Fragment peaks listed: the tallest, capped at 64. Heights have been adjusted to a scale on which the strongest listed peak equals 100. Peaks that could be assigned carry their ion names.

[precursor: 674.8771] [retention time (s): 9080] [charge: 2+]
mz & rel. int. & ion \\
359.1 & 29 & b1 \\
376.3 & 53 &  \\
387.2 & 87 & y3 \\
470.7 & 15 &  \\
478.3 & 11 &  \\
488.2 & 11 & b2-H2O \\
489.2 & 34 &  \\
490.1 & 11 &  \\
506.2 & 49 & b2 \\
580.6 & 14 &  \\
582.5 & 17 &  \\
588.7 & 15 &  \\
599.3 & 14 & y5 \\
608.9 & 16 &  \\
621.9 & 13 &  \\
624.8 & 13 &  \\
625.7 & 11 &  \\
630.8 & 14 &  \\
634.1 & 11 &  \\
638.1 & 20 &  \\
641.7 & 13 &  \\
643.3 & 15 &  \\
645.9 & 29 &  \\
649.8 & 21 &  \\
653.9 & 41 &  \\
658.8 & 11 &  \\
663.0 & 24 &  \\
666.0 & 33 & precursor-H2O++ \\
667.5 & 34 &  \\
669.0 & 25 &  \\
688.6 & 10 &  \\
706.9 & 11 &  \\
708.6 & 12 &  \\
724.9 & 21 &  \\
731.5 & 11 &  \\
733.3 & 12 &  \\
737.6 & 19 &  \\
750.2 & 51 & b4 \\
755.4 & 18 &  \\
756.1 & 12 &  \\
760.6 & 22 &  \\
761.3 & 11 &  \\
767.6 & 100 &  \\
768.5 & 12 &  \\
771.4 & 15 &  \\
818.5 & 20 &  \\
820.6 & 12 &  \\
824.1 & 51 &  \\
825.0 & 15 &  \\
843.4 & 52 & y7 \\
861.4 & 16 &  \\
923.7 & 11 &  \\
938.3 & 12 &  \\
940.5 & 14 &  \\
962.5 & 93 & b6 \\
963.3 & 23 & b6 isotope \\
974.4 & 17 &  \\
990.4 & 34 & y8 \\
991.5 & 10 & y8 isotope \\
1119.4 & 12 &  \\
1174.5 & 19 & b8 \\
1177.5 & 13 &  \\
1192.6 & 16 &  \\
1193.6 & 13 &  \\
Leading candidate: [TMT6plex]-EFPFPDVLR
Probability: 95%
Chemical formula: C62[13C]4H98N13[15N]O16
Precursor error: +0.5 ppm
Residues whose order the peaks leave open: P3-F4, P5-D6, V7-L8

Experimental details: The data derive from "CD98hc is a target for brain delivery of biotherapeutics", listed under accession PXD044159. The sample is from Homo sapiens. The digest was prepared with trypsin. How were the spectra acquired? On Orbitrap Fusion, using CID. Low-resolution MS/MS; allow 0.5 m/z on fragment masses.